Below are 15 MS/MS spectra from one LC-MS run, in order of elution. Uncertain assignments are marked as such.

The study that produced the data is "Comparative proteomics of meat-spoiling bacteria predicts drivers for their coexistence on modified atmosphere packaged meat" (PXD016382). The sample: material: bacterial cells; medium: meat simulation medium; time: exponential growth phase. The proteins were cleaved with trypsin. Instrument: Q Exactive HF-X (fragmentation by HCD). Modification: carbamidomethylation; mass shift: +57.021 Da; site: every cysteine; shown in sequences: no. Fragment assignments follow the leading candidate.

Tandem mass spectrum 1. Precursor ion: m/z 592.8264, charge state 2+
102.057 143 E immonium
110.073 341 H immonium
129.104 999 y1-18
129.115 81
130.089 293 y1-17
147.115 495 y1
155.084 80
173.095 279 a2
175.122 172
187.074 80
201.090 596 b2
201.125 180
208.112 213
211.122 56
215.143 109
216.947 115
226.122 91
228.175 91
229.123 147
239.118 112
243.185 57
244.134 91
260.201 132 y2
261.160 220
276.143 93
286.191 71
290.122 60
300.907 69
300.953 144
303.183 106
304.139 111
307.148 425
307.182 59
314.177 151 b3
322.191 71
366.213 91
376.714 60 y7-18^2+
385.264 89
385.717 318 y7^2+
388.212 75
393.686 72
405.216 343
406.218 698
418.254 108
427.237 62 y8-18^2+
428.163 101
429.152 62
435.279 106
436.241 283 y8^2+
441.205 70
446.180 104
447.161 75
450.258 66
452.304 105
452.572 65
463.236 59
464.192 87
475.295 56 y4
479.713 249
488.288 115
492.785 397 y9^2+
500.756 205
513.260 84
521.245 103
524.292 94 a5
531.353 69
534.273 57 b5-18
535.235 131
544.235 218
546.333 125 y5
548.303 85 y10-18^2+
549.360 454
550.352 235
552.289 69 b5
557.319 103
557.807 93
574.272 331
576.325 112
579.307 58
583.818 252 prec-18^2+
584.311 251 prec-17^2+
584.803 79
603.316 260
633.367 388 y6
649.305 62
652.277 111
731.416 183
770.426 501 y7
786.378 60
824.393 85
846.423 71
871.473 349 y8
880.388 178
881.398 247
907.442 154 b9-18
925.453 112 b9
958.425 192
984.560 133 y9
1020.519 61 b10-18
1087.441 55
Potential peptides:
  AELTHSANTLK [very strong, 99%]

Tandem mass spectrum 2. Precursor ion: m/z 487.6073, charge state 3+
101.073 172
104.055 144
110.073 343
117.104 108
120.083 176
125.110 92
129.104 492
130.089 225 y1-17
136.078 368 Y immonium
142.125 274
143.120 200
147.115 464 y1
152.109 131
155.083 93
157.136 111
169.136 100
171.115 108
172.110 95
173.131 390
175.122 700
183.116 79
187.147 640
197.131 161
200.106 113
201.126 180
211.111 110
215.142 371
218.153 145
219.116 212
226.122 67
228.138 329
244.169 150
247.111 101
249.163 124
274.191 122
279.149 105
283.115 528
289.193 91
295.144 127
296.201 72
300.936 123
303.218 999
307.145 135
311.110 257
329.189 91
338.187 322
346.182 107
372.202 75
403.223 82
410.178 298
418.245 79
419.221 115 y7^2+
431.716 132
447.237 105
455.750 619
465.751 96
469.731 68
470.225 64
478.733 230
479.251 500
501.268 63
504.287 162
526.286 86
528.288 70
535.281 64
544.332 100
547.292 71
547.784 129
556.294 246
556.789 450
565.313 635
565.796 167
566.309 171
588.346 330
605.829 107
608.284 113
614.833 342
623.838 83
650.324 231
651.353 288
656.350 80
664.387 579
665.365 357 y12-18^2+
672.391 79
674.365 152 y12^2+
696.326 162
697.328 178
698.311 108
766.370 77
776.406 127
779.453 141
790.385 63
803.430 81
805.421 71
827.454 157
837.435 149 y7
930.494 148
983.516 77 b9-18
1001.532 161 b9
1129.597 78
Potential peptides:
  LPSVNIDYVEAIK [very weak, 35%]

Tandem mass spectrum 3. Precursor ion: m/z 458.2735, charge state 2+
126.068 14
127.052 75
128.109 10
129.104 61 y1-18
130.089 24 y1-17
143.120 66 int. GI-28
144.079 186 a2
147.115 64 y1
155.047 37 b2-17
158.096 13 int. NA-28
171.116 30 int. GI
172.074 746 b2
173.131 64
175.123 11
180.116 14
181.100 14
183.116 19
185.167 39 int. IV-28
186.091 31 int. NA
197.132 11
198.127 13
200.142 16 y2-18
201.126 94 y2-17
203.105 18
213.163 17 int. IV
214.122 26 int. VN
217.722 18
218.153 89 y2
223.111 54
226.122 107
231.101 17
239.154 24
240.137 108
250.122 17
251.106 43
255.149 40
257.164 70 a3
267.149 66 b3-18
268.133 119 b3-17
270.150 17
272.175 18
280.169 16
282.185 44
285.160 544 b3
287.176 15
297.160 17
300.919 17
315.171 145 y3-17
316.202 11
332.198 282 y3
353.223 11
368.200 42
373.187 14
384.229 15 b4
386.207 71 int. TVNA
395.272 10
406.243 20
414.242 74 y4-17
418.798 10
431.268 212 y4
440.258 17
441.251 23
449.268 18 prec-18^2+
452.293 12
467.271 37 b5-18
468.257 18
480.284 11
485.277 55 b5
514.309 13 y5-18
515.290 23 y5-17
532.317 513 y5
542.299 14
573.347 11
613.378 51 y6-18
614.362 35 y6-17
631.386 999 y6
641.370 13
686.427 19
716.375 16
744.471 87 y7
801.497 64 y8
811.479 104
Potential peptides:
  NGIVTVNAK [very strong, 99%]

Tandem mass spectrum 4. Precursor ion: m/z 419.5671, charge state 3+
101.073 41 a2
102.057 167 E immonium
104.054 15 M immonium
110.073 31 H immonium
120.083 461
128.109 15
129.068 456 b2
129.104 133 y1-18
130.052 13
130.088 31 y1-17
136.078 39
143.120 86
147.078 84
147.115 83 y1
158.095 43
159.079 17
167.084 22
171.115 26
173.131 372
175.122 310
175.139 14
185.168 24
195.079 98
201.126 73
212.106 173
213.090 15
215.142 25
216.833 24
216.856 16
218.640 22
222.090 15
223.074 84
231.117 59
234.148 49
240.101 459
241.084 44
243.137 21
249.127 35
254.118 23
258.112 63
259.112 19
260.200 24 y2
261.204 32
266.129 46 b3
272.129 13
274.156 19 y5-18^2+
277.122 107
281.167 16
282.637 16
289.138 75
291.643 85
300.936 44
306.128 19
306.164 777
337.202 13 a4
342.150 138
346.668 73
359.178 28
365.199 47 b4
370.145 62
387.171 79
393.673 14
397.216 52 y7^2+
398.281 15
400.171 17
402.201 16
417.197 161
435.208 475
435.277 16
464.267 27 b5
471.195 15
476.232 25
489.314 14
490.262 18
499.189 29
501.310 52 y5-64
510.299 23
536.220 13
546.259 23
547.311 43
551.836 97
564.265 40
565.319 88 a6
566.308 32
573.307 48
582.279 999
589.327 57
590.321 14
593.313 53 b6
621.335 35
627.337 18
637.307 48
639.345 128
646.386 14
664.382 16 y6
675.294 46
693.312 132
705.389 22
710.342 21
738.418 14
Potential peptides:
  GAHVVEVGTM(ox)IK [strong, 90%]

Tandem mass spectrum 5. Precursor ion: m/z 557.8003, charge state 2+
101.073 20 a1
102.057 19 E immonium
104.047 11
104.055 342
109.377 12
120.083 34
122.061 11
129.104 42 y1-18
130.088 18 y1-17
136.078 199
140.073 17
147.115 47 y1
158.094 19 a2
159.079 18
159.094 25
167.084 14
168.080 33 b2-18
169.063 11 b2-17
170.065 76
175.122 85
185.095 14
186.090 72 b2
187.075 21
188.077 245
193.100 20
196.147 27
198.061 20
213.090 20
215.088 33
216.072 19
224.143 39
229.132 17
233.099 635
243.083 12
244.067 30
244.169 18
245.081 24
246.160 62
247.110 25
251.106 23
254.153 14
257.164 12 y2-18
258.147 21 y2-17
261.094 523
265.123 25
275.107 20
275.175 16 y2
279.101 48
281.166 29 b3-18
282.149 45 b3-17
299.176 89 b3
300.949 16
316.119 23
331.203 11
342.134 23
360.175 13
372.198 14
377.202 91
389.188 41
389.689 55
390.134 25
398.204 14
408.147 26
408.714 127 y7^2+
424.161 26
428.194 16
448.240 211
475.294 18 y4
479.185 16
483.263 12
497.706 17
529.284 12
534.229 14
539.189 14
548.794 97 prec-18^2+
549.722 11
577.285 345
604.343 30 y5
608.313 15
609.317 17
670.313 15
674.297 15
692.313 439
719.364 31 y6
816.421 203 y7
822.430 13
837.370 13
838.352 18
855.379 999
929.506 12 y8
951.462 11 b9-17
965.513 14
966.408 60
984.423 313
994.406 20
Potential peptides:
  QGLPDESLQK [strong, 90%]
Likely interfering peptide: MEYDEAMAR/2 at m/z 558.24, with y1 175.12, y2 246.16, b2 261.09, y3 377.20, b3 424.16, y4 448.24, b4 539.19, y5 577.29, y6 692.31, y7 855.38, y8 984.42

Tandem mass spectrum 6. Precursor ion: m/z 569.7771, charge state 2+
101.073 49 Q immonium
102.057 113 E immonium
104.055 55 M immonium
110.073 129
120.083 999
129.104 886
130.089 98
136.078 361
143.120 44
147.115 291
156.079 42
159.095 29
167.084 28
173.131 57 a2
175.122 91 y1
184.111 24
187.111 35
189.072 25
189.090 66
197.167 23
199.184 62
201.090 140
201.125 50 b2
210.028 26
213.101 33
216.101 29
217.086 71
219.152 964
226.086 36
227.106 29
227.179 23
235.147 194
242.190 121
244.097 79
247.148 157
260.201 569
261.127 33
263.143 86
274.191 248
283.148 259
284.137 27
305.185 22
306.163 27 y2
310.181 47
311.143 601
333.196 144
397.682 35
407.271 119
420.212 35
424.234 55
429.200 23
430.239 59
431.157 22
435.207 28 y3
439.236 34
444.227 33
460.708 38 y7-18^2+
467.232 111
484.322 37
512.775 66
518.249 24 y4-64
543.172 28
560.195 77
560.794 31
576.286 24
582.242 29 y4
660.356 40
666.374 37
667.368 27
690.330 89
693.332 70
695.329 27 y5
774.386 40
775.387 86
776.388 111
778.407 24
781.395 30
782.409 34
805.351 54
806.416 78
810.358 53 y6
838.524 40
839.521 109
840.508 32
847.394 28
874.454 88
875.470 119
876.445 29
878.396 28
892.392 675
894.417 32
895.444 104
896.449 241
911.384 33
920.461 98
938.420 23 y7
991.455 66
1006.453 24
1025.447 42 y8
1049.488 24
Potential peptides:
  LSQDLM(ox)EMR [strong, 90%]

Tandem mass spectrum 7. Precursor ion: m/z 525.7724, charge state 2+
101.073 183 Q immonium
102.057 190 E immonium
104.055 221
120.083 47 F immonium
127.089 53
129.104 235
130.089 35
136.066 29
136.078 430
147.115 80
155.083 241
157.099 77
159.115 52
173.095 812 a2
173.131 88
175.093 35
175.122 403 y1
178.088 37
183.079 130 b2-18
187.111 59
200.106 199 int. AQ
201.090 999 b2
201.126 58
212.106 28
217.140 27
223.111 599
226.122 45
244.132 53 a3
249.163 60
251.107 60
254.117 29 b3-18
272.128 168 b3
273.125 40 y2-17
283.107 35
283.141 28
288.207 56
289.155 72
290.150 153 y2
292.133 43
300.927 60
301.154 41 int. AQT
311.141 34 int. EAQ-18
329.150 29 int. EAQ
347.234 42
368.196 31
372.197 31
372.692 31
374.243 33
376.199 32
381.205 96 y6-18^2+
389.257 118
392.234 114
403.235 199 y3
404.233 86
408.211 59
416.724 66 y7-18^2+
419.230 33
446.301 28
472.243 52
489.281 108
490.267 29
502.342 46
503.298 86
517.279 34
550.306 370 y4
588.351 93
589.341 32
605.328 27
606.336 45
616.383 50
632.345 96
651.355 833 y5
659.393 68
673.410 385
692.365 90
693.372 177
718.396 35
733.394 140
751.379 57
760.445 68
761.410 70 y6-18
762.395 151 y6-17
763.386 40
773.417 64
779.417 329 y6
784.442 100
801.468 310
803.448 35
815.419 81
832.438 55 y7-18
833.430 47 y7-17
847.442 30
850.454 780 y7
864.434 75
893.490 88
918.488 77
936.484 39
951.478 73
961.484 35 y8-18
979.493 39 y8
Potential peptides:
  AEAQTFIDR [very strong, 99%]

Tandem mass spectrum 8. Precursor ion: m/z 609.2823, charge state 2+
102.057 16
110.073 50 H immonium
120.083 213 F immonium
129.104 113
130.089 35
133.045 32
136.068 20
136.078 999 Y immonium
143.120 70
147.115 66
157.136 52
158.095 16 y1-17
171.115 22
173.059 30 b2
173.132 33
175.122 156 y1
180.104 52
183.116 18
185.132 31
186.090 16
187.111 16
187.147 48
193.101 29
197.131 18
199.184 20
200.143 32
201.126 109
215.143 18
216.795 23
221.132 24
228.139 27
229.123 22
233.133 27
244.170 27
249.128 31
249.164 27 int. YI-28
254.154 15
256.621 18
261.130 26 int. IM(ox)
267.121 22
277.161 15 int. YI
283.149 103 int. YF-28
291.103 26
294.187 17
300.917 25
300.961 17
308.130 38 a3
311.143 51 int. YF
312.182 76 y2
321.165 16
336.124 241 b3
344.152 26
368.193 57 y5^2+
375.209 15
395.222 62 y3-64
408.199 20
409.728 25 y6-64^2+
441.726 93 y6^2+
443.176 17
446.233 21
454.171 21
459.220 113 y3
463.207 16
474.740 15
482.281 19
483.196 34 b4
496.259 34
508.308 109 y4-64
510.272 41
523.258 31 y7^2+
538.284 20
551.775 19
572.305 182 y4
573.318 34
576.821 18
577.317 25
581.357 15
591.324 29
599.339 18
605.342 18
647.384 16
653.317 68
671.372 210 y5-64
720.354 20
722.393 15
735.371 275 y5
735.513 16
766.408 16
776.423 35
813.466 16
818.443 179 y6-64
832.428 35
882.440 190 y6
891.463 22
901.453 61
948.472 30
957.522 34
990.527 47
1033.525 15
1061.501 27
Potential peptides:
  DGYFYIM(ox)HR [very strong, 99%]

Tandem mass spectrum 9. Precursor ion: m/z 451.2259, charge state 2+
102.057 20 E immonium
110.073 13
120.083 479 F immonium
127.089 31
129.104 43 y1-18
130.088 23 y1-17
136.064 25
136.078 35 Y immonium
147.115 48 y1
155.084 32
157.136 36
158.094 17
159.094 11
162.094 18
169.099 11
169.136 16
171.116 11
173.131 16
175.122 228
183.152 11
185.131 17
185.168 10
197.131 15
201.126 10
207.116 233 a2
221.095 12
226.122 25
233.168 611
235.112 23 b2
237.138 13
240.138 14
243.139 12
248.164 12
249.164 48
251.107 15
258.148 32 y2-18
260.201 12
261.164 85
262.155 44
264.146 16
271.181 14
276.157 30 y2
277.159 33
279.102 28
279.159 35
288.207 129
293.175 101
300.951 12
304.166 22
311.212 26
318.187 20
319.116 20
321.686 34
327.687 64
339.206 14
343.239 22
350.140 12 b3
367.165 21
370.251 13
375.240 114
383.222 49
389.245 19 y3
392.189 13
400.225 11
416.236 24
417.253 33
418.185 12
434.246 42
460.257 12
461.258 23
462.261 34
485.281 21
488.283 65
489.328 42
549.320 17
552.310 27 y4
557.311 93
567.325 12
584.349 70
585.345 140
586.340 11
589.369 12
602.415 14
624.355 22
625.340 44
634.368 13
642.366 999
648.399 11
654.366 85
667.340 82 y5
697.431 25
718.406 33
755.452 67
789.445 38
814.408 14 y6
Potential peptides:
  SFDYLEK [very strong, 99%]
Likely interfering peptide: KQIDVIPPGDIR/3 at m/z 450.94, with y1 175.12, y2 288.21, b3 370.25, y4 460.26, b4 485.28, y5 557.31, b5 584.35, y6 654.37, b6 697.43

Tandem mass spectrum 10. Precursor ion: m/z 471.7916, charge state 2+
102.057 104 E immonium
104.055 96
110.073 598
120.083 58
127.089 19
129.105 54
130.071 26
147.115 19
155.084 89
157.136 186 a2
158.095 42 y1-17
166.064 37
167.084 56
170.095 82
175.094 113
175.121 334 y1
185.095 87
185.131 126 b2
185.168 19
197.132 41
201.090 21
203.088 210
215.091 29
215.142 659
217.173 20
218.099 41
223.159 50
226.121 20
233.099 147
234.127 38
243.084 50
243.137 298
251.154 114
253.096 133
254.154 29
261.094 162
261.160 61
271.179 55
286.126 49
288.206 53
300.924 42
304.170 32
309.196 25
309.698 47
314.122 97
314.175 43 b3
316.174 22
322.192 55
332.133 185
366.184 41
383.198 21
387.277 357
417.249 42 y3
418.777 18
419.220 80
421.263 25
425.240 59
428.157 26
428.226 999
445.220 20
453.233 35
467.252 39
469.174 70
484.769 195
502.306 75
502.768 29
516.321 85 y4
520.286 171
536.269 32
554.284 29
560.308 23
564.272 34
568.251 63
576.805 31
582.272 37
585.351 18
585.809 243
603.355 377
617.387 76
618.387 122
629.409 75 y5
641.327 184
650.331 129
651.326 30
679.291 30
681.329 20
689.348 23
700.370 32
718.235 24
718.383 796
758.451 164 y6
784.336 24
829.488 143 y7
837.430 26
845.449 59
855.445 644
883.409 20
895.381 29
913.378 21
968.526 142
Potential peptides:
  IAELVLER [strong, 85%]
Likely interfering peptide: IEMALHDTDVLR/3 at m/z 471.58, with b2 243.14, y2 288.21, y3 387.28, b4 445.22, y4 502.31, y5 603.36, y6 718.38, y7 855.45, y8 968.53

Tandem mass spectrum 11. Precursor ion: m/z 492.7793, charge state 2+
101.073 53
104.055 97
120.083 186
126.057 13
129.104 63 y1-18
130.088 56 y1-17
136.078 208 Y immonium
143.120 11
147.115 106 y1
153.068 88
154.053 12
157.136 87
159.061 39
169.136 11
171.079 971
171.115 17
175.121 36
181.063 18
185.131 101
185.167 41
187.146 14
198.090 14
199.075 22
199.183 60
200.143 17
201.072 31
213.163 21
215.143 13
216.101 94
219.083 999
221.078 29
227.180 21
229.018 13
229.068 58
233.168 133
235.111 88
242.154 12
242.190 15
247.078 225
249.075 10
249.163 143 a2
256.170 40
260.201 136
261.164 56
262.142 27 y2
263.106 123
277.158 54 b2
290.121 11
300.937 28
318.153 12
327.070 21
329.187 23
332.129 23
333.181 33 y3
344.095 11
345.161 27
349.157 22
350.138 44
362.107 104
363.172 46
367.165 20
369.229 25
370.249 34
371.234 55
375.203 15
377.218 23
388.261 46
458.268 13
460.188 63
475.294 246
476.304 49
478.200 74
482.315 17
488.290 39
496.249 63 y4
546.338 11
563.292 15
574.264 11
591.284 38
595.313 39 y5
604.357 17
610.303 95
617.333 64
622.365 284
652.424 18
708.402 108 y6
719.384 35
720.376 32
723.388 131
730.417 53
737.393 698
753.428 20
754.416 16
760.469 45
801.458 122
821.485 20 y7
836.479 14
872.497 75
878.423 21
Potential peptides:
  YLLVYADK [strong, 90%]
Likely interfering peptide: DMDFSQLK/2 at m/z 492.24, with b2 247.08, y2 260.20, b3 362.11, y3 388.26, y4 475.29, y5 622.37, y6 737.39

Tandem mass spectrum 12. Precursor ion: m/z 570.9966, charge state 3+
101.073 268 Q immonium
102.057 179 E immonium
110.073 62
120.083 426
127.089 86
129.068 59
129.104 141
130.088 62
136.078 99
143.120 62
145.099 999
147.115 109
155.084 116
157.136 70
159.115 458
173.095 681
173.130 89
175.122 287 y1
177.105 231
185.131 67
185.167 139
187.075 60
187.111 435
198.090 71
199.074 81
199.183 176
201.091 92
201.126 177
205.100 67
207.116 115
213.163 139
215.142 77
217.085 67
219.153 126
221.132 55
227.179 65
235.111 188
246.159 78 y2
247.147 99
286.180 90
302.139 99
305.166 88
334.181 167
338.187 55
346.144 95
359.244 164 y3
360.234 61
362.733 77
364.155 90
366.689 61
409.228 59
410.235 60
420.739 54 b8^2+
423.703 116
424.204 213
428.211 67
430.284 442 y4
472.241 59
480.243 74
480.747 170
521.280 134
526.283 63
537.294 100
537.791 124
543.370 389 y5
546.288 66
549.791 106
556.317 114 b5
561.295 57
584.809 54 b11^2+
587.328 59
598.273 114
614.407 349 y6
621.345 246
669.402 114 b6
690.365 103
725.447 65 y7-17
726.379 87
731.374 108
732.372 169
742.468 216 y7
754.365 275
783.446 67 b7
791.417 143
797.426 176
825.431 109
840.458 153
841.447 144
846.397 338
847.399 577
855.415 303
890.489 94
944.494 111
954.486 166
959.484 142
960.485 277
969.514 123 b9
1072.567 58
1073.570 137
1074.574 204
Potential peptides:
  KGLQELNGEQALALAR [very strong, 99%]
Likely interfering peptide: SVVTGVEM(ox)FR/2 at m/z 570.80, with b2 187.11, b3 286.18, y4 598.27, y6 754.37, y7 855.42, y8 954.49

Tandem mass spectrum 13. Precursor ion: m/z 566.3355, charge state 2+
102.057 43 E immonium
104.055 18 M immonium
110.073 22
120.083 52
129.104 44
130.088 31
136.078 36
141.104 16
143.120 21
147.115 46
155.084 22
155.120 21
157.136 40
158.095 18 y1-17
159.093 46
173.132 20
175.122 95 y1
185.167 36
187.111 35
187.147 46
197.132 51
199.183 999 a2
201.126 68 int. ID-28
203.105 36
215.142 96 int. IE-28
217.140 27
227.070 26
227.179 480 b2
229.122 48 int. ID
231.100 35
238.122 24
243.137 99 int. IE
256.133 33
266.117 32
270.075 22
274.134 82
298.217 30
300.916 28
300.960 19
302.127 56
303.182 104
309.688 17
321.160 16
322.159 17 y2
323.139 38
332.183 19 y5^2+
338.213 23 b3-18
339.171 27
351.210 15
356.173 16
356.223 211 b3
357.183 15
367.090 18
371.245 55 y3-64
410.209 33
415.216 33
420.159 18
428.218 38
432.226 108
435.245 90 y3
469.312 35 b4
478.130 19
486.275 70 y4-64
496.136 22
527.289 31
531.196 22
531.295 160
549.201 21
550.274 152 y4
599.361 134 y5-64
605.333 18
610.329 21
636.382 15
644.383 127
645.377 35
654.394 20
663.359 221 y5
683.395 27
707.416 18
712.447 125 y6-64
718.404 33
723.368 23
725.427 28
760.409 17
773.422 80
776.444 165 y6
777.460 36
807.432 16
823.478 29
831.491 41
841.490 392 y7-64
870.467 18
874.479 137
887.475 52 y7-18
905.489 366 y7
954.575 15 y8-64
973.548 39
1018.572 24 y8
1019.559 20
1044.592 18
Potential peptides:
  LIEIIDLM(ox)R [very strong, 99%]
Likely interfering peptide: LLAPGTTAVTELVEQR/3 at m/z 566.66, with b3 298.22, y2 303.18, y3 432.23, y4 531.30, y5 644.38, b7 654.39, b8 725.43, y6 773.42, y7 874.48, y8 973.55

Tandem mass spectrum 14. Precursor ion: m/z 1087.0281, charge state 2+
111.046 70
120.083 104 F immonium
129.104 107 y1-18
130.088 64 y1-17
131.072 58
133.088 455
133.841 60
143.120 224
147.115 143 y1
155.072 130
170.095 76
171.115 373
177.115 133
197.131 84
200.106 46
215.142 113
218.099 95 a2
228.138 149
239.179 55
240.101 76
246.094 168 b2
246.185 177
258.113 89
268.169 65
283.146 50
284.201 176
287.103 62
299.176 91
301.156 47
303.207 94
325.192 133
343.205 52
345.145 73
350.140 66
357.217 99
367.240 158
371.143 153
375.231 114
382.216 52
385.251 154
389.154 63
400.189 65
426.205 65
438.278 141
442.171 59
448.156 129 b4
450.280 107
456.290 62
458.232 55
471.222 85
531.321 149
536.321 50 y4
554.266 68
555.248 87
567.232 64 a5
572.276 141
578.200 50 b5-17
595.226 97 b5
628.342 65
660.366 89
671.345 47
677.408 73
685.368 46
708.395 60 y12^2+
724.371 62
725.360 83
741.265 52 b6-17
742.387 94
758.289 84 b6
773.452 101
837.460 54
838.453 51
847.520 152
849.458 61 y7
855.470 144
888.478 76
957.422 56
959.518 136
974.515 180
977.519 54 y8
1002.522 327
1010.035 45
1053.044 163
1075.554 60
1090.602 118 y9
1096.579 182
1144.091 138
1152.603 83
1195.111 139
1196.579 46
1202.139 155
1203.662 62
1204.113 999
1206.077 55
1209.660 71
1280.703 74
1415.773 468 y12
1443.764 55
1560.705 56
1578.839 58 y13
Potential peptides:
  NMSDFYPEVLQNQAFIEK [strong, 90%]

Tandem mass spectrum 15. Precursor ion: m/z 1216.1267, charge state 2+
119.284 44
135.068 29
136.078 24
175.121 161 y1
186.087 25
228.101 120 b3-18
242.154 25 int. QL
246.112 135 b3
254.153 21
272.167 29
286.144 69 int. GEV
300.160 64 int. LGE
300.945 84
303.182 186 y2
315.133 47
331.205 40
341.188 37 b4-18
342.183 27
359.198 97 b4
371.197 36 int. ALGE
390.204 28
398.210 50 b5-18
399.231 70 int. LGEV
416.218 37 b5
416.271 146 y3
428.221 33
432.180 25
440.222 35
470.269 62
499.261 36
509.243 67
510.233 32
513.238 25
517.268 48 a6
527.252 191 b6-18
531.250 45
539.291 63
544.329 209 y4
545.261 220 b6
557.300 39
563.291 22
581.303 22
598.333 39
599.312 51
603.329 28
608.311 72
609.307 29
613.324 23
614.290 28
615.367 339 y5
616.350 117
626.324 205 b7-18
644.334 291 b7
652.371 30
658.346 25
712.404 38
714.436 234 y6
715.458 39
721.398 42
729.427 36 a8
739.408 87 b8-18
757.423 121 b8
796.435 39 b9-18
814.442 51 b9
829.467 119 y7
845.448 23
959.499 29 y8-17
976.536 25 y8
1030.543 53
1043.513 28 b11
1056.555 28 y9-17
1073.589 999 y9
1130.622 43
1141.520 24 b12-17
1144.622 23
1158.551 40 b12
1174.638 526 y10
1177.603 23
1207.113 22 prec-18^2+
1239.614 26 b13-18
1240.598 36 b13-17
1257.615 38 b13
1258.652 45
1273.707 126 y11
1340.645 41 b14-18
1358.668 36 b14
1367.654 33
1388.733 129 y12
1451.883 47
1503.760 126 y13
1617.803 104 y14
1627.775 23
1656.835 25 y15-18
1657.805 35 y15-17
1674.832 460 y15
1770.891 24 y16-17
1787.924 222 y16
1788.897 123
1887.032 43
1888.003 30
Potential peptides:
  SSALGEVLGNDDVTPFDVAQLQR [very strong, 99%]